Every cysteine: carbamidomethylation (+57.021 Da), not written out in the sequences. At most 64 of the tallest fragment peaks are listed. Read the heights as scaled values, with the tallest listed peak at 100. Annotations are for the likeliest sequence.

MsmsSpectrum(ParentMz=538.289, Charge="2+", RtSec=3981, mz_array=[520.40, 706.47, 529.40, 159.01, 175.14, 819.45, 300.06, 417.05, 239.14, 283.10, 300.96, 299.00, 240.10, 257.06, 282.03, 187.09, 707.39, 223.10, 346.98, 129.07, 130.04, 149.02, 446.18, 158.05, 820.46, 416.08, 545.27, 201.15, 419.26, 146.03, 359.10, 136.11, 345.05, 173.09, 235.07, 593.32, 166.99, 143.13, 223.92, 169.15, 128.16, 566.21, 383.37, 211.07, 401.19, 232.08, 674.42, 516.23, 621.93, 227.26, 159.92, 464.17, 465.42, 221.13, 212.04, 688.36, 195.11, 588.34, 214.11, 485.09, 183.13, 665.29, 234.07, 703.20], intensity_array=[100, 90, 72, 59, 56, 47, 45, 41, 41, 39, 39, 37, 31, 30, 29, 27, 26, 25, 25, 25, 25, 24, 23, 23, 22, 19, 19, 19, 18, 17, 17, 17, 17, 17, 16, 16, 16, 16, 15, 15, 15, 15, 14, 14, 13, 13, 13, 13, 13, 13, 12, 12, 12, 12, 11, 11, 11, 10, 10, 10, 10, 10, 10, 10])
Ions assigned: y1 = 175.14 | y3 = 419.26 | y4 = 520.40 | y5 = 706.47 | y6 = 819.45 | b2 = 257.06 | b2-H2O = 239.14 | p-H2O++ = 529.40 | imm. W = 159.01 | y5 isotope = 707.39 | y6 isotope = 820.46
Sequence: QQIWTLMR
P(correct): 99%
Other candidates: none found
Modifications: none
Chemical formula: C48H78N14O12S
Matched intensity: 36%
Cleavages seen: 5 of 7
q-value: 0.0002
Protein match: Cobaltochelatase, CobN subunit (cobN, A0QZ17)
Measured neutral mass: 1074.563 Da
Order taken from the database: L6-M7

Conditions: The sample comes from Mycolicibacterium smegmatis. Sample conditions: material: whole cells; medium: Middlebrook 7H9; time: mid-exponential phase (OD600 0.8); genotype: nagA deletion mutant. The sample was digested using trypsin. Instrument used: Orbitrap Fusion. Fragments were measured at unit resolution, so match them within 0.5 m/z.